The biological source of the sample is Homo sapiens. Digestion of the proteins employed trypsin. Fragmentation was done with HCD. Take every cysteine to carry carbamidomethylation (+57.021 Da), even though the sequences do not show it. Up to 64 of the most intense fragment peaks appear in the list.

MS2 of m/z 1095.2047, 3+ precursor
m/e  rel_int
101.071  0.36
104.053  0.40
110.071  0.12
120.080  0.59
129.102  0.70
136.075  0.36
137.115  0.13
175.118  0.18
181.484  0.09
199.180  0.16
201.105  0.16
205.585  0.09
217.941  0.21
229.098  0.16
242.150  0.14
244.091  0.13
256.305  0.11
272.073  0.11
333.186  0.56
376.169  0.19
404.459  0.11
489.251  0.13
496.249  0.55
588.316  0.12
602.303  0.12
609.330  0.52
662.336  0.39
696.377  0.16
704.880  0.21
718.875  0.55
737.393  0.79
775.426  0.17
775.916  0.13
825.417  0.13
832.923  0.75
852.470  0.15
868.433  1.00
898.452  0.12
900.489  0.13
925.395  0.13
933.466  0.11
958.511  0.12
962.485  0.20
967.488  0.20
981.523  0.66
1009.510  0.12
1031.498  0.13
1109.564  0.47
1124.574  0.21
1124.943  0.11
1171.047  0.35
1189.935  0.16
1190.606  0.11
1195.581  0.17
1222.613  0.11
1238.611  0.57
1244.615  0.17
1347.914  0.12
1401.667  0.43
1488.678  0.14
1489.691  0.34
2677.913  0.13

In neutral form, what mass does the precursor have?
3282.592 Da, which is the difference m/z − 1.00728 multiplied by 3.

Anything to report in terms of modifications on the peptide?
The answer is no.

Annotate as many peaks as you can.
| m/z | ion |
|---|---|
| 175.118 | y1 |
| 333.186 | y3 |
| 496.249 | y4 |
| 609.330 | y5 |
| 737.393 | y6 |
| 868.433 | y7 |
| 981.523 | y8 |
| 1109.564 | y9 |
| 1238.611 | y10 |
| 1401.667 | y11 |
| 696.377 | b5 |
| 852.470 | b7 |
| 967.488 | b8 |
| 662.336 | b11^2 |
| 718.875 | b12^2 |
| 775.426 | b13^2 |
| 832.923 | b14^2 |
| 898.452 | b15^2 |
| 933.466 | b16-NH3^2 |
| 242.150 | int QL |
| 244.091 | int DQ |
| 101.071 | imm. Q |
| 104.053 | imm. M |
| 120.080 | imm. F |
| 136.075 | imm. Y |

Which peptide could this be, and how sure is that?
{"KFTYRGVDLDQLLDMSYEQLMQLYSAR": "99%"}

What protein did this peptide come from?
Small ribosomal subunit protein uS19 (RPS15, P62841), residues 14 to 40.

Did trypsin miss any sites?
The enzyme failed to cut after K1 and R5, giving a count of 2.

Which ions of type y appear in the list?
y1, y3, y4, y5, y6, y7, y8, y9, y10 and y11.

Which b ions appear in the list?
b5, b7, b8, b11, b12, b13, b14 and b15.